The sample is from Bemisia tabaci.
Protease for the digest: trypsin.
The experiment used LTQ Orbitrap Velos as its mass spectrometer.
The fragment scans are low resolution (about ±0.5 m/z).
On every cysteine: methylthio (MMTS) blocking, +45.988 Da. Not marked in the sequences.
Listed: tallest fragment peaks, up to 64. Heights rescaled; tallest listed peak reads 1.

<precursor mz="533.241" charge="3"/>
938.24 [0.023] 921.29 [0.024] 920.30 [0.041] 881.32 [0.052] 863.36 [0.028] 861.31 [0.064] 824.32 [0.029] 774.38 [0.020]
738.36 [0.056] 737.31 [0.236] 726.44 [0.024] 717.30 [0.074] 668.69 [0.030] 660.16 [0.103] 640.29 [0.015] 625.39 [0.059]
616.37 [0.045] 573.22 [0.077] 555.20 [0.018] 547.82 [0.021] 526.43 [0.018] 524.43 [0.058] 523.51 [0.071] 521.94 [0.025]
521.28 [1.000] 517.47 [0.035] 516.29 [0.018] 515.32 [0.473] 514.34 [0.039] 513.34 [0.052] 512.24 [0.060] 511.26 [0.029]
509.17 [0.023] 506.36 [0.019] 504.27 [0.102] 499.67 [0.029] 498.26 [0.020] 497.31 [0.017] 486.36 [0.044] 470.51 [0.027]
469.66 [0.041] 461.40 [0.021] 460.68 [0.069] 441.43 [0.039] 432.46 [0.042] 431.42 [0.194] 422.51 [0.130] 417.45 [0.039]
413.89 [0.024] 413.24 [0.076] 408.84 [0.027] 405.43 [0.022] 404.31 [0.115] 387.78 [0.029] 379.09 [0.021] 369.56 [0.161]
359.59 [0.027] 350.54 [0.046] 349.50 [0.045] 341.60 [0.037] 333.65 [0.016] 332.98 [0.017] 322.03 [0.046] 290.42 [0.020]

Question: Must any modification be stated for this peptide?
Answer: No, there is none to report.

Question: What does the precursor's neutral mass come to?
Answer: 1596.701 Da, which is the difference m/z − 1.00728 multiplied by 3.

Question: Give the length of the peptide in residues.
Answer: It contains 16 residues.

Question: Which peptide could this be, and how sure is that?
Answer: RGQSGSSGGSPQYSDK (90%)

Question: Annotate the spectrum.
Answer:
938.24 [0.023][unassigned] 921.29 [0.024][unassigned] 920.30 [0.041][unassigned] 881.32 [0.052][y(8)] 863.36 [0.028][unassigned] 861.31 [0.064][b(10)] 824.32 [0.029][y(7)] 774.38 [0.020][b(9)]
738.36 [0.056][y(6)+i] 737.31 [0.236][y(6)] 726.44 [0.024][unassigned] 717.30 [0.074][b(8)] 668.69 [0.030][unassigned] 660.16 [0.103][unassigned] 640.29 [0.015][y(5)] 625.39 [0.059][b(13)²⁺]
616.37 [0.045][unassigned] 573.22 [0.077][b(6)] 555.20 [0.018][unassigned] 547.82 [0.021][unassigned] 526.43 [0.018][unassigned] 524.43 [0.058][unassigned] 523.51 [0.071][unassigned] 521.94 [0.025][unassigned]
521.28 [1.000][unassigned] 517.47 [0.035][unassigned] 516.29 [0.018][unassigned] 515.32 [0.473][unassigned] 514.34 [0.039][unassigned] 513.34 [0.052][unassigned] 512.24 [0.060][y(4)] 511.26 [0.029][unassigned]
509.17 [0.023][unassigned] 506.36 [0.019][unassigned] 504.27 [0.102][y(10)-H2O²⁺] 499.67 [0.029][unassigned] 498.26 [0.020][unassigned] 497.31 [0.017][unassigned] 486.36 [0.044][unassigned] 470.51 [0.027][unassigned]
469.66 [0.041][y(9)²⁺] 461.40 [0.021][unassigned] 460.68 [0.069][unassigned] 441.43 [0.039][unassigned] 432.46 [0.042][unassigned] 431.42 [0.194][b(10)²⁺] 422.51 [0.130][b(10)-H2O²⁺ or b(10)-NH3²⁺] 417.45 [0.039][unassigned]
413.89 [0.024][unassigned] 413.24 [0.076][unassigned] 408.84 [0.027][unassigned] 405.43 [0.022][unassigned] 404.31 [0.115][unassigned] 387.78 [0.029][b(9)²⁺] 379.09 [0.021][unassigned] 369.56 [0.161][y(6)²⁺]
359.59 [0.027][unassigned] 350.54 [0.046][unassigned] 349.50 [0.045][unassigned] 341.60 [0.037][unassigned] 333.65 [0.016][unassigned] 332.98 [0.017][unassigned] 322.03 [0.046][unassigned] 290.42 [0.020][unassigned]

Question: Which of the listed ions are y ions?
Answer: y4, y5, y6, y7, y8 and y9.